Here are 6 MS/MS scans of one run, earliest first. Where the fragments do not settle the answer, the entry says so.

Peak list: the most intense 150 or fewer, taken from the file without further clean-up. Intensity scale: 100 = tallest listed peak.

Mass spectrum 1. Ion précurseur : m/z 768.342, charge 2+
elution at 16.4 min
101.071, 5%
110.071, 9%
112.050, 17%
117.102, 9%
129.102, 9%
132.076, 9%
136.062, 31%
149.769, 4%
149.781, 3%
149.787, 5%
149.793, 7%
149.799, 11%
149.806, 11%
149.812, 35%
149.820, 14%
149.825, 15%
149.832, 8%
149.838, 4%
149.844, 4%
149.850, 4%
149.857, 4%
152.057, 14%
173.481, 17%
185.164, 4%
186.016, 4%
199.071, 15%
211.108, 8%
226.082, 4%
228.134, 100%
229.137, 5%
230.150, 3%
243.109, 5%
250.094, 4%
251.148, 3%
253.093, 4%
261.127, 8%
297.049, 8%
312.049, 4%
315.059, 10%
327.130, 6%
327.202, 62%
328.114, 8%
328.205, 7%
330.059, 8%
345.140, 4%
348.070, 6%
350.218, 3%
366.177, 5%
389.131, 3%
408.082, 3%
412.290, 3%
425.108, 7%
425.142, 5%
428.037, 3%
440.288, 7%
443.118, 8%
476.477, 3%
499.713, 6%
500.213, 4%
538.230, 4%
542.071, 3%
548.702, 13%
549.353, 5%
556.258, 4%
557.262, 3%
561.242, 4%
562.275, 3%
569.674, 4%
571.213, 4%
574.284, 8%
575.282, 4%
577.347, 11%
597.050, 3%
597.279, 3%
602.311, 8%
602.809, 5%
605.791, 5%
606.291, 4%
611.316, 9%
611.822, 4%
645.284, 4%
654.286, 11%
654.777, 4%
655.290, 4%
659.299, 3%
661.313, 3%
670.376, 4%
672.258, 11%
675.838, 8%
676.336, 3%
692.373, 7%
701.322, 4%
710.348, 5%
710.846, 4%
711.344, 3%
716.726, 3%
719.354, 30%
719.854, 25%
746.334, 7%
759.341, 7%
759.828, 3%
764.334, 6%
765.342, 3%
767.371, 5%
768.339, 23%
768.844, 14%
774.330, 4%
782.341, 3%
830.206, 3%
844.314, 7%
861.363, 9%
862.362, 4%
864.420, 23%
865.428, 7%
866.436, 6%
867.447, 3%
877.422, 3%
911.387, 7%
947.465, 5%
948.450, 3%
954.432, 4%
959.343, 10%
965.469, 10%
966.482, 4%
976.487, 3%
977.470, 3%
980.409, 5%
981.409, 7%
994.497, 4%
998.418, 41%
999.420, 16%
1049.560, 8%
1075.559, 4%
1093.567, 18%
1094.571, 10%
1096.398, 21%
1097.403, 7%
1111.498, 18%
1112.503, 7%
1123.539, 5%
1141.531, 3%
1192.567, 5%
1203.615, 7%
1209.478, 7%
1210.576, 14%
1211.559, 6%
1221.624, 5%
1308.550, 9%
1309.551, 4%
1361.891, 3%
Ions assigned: imm. Q at 101.071, imm. H at 110.071, y1 at 186.016, b2-17 at 211.108, b2 at 228.134, b2 isotope at 229.137, TK internal at 230.150, IH internal at 251.148, HD internal at 253.093, y2-18 at 297.049, y2 at 315.059, b3 at 327.202, b3 isotope at 328.205, y3-98 at 345.140, VIH internal at 350.218, IHD internal at 366.177, DGDT internal at 389.131, a4 at 412.290, y3-18 at 425.108, HDGD internal at 425.142, b4 at 440.288, y3 at 443.118, y9-98(2+) at 499.713, y9-98(2+) isotope at 500.213, y9(2+) at 548.702, a5 at 549.353, y10-98(2+) at 556.258, y4 at 571.213, y5-98 at 574.284, y5-98 isotope at 575.282, b5 at 577.347, b11-18(2+) at 602.311, b11-18(2+) isotope at 602.809, y11-98(2+) at 605.791, y11-98(2+) isotope at 606.291, b11(2+) at 611.316, b11(2+) isotope at 611.822, y11(2+) at 654.777, y5 at 672.258, b12(2+) at 675.838, b12(2+) isotope at 676.336, b6 at 692.373, precursor-98(2+) at 719.354, precursor-98(2+) isotope at 719.854, y7-98 at 746.334, precursor-18(2+) at 759.341, precursor-17(2+) at 759.828, precursor(2+) at 768.339, precursor(2+) isotope at 768.844, y7 at 844.314, y8-98 at 861.363, y8-98 isotope at 862.362, b8 at 864.420, b8 isotope at 865.428, b8 2nd isotope at 866.436, b9-18 at 947.465, b9-17 at 948.450, y8 at 959.343, b9 at 965.469, y9-98 at 998.418, y9-98 isotope at 999.420, b10-18 at 1075.559, b10 at 1093.567, b10 isotope at 1094.571, y9 at 1096.398, y9 isotope at 1097.403, y10-98 at 1111.498, y10-98 isotope at 1112.503, b11-18 at 1203.615, y10 at 1209.478, y11-98 at 1210.576, b11 at 1221.624, y11 at 1308.550, y11 isotope at 1309.551
Best hit: VQVIHDGDTKQES[+79.9663] - 0.99
Monoisotopic mass: 1534.6665 Da
Explained intensity: 61%
Backbone bonds with an ion: 10 of 12
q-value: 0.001
From protein: YwbE family protein (K1I37_20005, T0BRP7)

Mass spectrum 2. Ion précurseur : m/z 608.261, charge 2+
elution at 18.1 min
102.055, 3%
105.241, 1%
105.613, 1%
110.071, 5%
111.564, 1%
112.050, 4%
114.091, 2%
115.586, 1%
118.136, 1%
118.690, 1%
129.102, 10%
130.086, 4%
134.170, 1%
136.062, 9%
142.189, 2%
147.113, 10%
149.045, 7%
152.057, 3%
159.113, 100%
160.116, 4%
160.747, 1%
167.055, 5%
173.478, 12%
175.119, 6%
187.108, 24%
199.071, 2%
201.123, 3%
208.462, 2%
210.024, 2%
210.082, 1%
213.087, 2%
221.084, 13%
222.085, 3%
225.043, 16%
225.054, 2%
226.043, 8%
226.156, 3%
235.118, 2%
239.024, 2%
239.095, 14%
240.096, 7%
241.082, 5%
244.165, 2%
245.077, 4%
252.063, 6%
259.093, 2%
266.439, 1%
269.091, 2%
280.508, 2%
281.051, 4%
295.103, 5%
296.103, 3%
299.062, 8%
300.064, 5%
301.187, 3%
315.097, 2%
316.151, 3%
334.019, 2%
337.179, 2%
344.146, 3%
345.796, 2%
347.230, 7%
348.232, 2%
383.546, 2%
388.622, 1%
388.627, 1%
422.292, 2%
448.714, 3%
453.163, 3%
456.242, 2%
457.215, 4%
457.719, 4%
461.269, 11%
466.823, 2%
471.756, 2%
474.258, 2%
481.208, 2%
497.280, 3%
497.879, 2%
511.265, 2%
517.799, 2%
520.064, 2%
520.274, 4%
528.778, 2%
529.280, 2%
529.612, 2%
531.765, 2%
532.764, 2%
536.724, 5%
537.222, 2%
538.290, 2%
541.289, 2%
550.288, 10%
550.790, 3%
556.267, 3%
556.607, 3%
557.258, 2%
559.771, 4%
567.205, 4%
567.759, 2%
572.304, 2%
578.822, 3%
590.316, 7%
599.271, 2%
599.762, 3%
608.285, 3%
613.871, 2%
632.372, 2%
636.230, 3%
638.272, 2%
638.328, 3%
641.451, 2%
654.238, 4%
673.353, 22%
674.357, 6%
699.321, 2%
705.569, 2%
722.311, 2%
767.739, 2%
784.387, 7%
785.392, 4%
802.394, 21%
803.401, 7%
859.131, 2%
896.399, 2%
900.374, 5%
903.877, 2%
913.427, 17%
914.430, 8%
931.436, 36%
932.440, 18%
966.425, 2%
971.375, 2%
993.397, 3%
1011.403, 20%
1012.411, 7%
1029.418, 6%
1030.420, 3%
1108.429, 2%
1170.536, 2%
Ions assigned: imm. E at 102.055, y1-18 at 129.102, y1-17 at 130.086, y1 at 147.113, a2 at 159.113, a2 isotope at 160.116, b2 at 187.108, SI internal at 201.123, EE-18 internal at 241.082, EE internal at 259.093, b3 at 316.151, y6-98(2+) at 337.179, y3 at 347.230, y3 isotope at 348.232, y4 at 461.269, y5-18 at 572.304, y5 at 590.316, y6-98 at 673.353, y6-98 isotope at 674.357, y7-98 at 802.394, y7-98 isotope at 803.401, y7 at 900.374, y8-98 at 931.436, y8-98 isotope at 932.440, y8-18 at 1011.403, y8-18 isotope at 1012.411, y8 at 1029.418, y8 isotope at 1030.420
Best hit: SVEET[+79.9663]ENSIK - 0.99
Monoisotopic mass: 1214.5068 Da
Explained intensity: 48%
Backbone bonds with an ion: 6 of 9
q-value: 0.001
From protein: Dihydrolipoyl dehydrogenase (lpdA, T0BQL0)

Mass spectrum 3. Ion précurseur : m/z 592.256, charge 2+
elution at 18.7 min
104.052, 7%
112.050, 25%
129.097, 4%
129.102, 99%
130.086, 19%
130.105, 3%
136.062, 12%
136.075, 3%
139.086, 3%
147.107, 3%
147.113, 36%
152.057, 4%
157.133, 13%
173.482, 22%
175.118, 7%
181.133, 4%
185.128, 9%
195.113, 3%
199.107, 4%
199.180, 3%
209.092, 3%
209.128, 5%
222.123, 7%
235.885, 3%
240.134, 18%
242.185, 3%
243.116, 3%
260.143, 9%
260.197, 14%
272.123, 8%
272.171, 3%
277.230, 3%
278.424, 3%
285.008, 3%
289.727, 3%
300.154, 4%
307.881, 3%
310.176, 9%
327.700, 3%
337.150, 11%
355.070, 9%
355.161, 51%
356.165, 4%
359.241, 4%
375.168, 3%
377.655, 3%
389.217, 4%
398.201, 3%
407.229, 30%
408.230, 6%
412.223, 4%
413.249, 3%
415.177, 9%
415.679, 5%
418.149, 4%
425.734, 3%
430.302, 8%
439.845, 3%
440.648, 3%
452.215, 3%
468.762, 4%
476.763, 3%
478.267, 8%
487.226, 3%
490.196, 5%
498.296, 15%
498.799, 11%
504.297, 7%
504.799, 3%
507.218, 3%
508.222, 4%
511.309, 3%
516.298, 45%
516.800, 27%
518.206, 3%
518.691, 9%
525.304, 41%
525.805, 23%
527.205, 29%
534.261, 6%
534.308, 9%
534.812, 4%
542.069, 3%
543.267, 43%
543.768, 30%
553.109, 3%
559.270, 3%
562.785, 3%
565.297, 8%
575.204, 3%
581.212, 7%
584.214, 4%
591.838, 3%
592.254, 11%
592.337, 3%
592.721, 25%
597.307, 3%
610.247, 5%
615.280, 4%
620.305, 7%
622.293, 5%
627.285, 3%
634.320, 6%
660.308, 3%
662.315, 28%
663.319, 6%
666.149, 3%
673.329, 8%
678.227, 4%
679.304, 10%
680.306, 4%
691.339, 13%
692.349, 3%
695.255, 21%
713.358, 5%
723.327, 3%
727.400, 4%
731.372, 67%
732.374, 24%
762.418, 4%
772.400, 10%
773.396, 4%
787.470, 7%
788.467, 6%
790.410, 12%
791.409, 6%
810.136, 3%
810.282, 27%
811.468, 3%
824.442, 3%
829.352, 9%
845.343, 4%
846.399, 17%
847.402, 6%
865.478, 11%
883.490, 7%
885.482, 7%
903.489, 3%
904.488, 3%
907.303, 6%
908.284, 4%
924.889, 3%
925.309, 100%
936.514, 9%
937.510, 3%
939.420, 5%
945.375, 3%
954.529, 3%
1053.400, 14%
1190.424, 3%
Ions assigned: y1-18 at 129.102, y1-17 at 130.086, y1-18 isotope at 130.105, imm. Y at 136.075, y1 at 147.113, b2-18 at 222.123, b2 at 240.134, y2 at 310.176, b3-18 at 337.150, b3 at 355.161, b3 isotope at 356.165, y3-18 at 389.217, y3 at 407.229, y3 isotope at 408.230, y7(2+) at 415.177, y7(2+) isotope at 415.679, b4 at 452.215, y4 at 478.267, precursor-98(2+) at 543.267, precursor-98(2+) isotope at 543.768, y5 at 565.297, precursor(2+) at 592.254, y6-98 at 634.320, b7-98 at 679.304, b7-98 isotope at 680.306, y7-98 at 731.372, y7-98 isotope at 732.374, y7 at 829.352, y8-98 at 846.399, y8-98 isotope at 847.402, b9-98 at 939.420
Best hit: [-17.0265]-QKDPS[+79.9663]SAPYK - 0.90; else [-17.0265]-QKDPSS[+79.9663]APYK - 0.10
The doubt is over which residue is modified.
Monoisotopic mass: 1182.4958 Da
Explained intensity: 37%
Backbone bonds with an ion: 8 of 9
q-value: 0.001
From protein: succinate dehydrogenase (sdhB, T0DCH0)

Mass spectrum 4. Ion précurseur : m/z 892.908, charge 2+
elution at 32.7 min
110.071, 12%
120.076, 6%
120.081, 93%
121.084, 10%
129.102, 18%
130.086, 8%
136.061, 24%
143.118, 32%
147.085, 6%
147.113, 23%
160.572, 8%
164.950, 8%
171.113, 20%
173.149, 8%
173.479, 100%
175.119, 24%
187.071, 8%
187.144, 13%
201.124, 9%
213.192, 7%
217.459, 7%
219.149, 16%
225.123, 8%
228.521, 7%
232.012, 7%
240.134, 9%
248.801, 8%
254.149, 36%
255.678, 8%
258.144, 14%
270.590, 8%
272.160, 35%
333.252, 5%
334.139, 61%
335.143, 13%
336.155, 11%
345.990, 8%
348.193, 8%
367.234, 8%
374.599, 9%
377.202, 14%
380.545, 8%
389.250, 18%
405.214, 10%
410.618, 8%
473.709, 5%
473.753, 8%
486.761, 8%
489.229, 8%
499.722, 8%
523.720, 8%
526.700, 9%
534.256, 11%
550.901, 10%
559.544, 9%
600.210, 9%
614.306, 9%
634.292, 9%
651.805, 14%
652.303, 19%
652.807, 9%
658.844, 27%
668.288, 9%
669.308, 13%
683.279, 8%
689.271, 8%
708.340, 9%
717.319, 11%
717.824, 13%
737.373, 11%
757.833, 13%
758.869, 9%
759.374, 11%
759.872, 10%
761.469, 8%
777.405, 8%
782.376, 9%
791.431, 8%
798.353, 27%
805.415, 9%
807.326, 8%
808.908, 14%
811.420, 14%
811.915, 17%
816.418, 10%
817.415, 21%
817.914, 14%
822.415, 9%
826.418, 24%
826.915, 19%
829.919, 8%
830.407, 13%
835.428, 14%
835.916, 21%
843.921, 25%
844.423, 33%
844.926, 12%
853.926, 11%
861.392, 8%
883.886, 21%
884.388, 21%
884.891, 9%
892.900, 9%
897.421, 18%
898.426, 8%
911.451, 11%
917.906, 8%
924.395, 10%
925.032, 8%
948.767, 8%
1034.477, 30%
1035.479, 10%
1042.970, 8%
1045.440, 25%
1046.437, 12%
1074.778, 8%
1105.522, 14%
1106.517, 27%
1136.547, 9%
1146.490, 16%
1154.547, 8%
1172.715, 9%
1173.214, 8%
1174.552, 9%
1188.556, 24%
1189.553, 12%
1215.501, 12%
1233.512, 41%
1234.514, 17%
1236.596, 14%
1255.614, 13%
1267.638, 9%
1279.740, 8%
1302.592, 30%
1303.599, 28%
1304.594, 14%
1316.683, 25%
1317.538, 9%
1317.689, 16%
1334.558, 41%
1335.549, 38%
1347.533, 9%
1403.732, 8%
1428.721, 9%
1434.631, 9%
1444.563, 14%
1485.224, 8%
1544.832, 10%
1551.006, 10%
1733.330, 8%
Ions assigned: imm. H at 110.071, y1-18 at 129.102, y1-17 at 130.086, a2 at 143.118, y1 at 147.113, b2 at 171.113, b3-18 at 254.149, y2-18 at 258.144, b3 at 272.160, b4-18 at 367.234, y3 at 377.202, y11-98(2+) at 651.805, y11-98(2+) isotope at 652.303, y11-98(2+) 2nd isotope at 652.807, y5 at 669.308, y12-98(2+) at 708.340, y13-98(2+) at 758.869, y13-98(2+) isotope at 759.374, y13-98(2+) 2nd isotope at 759.872, y6 at 798.353, precursor-98(2+) at 843.921, precursor-98(2+) isotope at 844.423, precursor-98(2+) 2nd isotope at 844.926, y7 at 897.421, y7 isotope at 898.426, y8 at 1034.477, y8 isotope at 1035.479, y9 at 1105.522, y10-98 at 1188.556, y10-98 isotope at 1189.553, y11-98 at 1302.592, y11-98 isotope at 1303.599, y11-98 2nd isotope at 1304.594
Best hit: GITINT[+79.9663]AHVEYETEK - 0.99
Monoisotopic mass: 1783.8030 Da
Explained intensity: 27%
Backbone bonds with an ion: 9 of 14
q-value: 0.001
From protein: Elongation factor Tu (tuf, T0D867)

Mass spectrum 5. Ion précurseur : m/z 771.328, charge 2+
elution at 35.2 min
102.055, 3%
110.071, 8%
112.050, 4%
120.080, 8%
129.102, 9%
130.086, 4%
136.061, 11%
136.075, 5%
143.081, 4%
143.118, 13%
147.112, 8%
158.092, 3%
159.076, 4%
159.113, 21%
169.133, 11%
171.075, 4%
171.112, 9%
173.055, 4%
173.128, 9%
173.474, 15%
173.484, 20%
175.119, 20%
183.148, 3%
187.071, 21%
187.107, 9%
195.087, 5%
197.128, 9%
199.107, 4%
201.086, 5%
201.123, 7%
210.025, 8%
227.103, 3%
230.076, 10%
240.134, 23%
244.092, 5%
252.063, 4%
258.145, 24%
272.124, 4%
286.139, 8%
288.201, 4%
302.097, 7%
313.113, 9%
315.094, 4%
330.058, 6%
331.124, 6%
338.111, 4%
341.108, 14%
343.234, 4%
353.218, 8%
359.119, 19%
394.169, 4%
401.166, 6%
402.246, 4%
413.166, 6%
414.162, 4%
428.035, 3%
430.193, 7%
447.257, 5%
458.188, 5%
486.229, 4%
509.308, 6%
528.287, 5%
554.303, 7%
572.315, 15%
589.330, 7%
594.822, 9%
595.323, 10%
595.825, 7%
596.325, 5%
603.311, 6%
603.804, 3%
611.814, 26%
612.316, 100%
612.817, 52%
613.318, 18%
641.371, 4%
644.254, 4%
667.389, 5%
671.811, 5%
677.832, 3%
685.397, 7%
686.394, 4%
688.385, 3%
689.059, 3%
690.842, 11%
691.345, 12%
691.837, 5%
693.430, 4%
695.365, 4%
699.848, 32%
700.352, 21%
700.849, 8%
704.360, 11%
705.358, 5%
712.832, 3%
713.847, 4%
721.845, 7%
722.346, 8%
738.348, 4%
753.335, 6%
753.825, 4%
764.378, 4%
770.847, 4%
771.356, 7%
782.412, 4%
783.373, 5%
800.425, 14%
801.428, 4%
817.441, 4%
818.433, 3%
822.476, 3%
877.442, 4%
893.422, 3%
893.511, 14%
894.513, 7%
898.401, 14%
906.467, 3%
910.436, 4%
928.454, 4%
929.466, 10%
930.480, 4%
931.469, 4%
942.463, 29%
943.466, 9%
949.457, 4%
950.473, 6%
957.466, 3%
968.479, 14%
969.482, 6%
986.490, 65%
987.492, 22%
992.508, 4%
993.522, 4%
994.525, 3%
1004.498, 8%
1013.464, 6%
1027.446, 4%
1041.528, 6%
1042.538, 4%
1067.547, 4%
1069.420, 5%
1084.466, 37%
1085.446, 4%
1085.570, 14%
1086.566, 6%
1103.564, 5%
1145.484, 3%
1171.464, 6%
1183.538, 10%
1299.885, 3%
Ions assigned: imm. E at 102.055, y1-17 at 158.092, b2 at 173.055, y1 at 175.119, b3 at 230.076, GEV internal at 286.139, y2 at 288.201, DGE internal at 302.097, a4 at 331.124, b4-18 at 341.108, b4 at 359.119, DGEV internal at 401.166, y3 at 402.246, a5 at 430.193, b5 at 458.188, y5-98 at 572.315, b7 at 644.254, y6-98 at 685.397, y6-98 isotope at 686.394, precursor-98(2+) at 722.346, y6 at 783.373, y7-98 at 800.425, y7-98 isotope at 801.428, y7 at 898.401, y8-98 at 929.466, y9-98 at 986.490, y9-98 isotope at 987.492, y8 at 1027.446, y9 at 1084.466, y10-98 at 1085.570, y10-98 isotope at 1086.566, y10 at 1183.538
Best hit: GDGEVGEDITS[+79.9663]NIR - 0.70; else GDGEVGEDIT[+79.9663]SNIR - 0.30
The doubt is over which residue is modified.
From protein: DNA ligase (ligA, A0A9E6ZX46)

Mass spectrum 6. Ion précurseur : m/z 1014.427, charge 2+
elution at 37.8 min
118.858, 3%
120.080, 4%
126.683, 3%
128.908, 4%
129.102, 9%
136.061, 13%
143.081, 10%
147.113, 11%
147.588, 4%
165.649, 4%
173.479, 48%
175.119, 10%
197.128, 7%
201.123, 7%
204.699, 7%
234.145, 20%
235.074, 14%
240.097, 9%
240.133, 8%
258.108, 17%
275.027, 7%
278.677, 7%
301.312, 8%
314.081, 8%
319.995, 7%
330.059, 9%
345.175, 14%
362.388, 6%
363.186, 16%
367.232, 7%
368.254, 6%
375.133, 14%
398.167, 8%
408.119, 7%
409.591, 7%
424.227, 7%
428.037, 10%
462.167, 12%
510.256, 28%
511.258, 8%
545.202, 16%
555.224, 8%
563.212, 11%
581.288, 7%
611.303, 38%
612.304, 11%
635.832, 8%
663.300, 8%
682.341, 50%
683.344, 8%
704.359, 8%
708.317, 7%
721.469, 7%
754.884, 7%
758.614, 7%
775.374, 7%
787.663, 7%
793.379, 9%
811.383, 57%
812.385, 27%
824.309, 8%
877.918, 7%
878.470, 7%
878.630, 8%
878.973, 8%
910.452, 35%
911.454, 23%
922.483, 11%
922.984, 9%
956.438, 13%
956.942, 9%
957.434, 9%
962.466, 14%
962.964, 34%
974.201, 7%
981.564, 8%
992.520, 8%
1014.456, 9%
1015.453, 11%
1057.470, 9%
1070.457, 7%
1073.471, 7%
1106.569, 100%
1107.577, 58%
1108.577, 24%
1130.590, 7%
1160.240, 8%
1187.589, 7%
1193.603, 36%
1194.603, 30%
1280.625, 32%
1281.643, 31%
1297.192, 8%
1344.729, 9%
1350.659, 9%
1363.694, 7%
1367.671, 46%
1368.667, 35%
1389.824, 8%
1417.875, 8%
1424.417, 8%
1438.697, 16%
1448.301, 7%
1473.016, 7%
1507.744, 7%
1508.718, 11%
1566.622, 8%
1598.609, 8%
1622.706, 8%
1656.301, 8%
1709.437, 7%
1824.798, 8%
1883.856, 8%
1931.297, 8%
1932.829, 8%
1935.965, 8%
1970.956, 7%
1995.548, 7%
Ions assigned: imm. F at 120.080, y1-18 at 129.102, y1 at 147.113, PV internal at 197.128, y2 at 234.145, M[+15.9949]S internal at 235.074, b3-98 at 258.108, y3-18 at 345.175, y3 at 363.186, y4 at 510.256, y4 isotope at 511.258, b6-98 at 563.212, y5 at 611.303, y5 isotope at 612.304, y6 at 682.341, y6 isotope at 683.344, y7-18 at 793.379, y7 at 811.383, y7 isotope at 812.385, b9-98 at 824.309, y8 at 910.452, y8 isotope at 911.454, y10 at 1106.569, y10 isotope at 1107.577, y10 2nd isotope at 1108.577, y11 at 1193.603, y11 isotope at 1194.603, y12 at 1280.625, y13 at 1367.671, y13 isotope at 1368.667, y14 at 1438.697, y15-17 at 1508.718
Best hit: TSS[+79.9663]M[+15.9949]SASSSPVVEATFESK - 0.45; else TS[+79.9663]SM[+15.9949]SASSSPVVEATFESK - 0.30; else T[+79.9663]SSM[+15.9949]SASSSPVVEATFESK - 0.15; else TSSM[+15.9949]S[+79.9663]ASSSPVVEATFESK - 0.05
The doubt is over which residue is modified.
From protein: Uncharacterized protein (K1I37_10870, T0BEJ3)

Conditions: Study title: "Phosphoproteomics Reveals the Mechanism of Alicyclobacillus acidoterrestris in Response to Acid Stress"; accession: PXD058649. Derived from Alicyclobacillus acidoterrestris. The study asks how the juice-spoilage bacterium Alicyclobacillus acidoterrestris responds to acid stress at the level of protein phosphorylation. Log-phase cells were moved into medium at pH 2.0, 2.5, 3.0 or 4.0 (control) for 20 or 60 minutes and analysed by quantitative phosphoproteomics. Recorded for this sample: material: cells; medium: AAM medium. Digestion enzyme: trypsin. Acquisition details: instrument Q Exactive HF, fragmentation HCD.